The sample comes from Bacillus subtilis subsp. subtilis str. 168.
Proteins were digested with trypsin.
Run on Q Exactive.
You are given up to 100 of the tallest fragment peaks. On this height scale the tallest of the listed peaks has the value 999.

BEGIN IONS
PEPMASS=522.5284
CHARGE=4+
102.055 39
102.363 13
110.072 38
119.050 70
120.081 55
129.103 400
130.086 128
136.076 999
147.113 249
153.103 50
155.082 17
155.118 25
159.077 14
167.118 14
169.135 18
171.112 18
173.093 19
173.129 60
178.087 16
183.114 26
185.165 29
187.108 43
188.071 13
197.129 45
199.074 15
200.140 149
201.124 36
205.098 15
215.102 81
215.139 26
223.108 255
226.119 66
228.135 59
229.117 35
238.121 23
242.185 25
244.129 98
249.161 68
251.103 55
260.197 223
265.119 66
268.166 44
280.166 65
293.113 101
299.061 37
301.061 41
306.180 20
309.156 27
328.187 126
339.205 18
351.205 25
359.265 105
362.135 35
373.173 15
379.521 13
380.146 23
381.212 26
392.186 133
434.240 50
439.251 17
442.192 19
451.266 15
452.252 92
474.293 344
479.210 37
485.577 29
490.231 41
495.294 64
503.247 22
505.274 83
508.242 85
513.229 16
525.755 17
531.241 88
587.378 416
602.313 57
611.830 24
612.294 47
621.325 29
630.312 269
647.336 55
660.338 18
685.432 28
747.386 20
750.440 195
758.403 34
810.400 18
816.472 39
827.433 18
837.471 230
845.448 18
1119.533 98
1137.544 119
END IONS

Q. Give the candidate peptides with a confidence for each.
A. KDESAVKYESLSYLDVLK (0.99)

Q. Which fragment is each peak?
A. 147.113 [y_1] | 260.197 [y_2] | 359.265 [y_3] | 474.293 [y_4] | 587.378 [y_5] | 750.440 [y_6] | 837.471 [y_7] | 244.129 [b_2] | 373.173 [b_3] | 531.241 [b_5] | 630.312 [b_6] | 758.403 [b_7] | 525.755 [b_9 2+] | 1137.544 [b_10] | 129.103 [y_1-H2O] | 130.086 [y_1-NH3] | 242.185 [y_2-H2O] | 226.119 [b_2-H2O] | 178.087 [b_3-H2O 2+] | 442.192 [b_4-H2O] | 513.229 [b_5-H2O] | 612.294 [b_6-H2O] | 1119.533 [b_10-H2O] | 503.247 [a_5] | 602.313 [a_6] | 159.077 [int(SA)] | 171.112 [int(AV)] | 173.129 [int(SL-CO)] | 183.114 [int(SL-H2O)] | 187.108 [int(DV-CO)] | 201.124 [int(SL)] | 215.102 [int(DV)] | 223.108 [int(SY-CO)] | 229.117 [int(LD)] | 251.103 [int(SY)] | 265.119 [int(YE-CO)] | 293.113 [int(YE)] | 328.187 [int(LDV)] | 362.135 [int(YES-H2O)] | 380.146 [int(YES)] | 508.242 [int(KYES)] | 102.055 [imm E] | 136.076 [imm Y]

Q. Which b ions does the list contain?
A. b2, b3, b5, b6, b7, b9 and b10.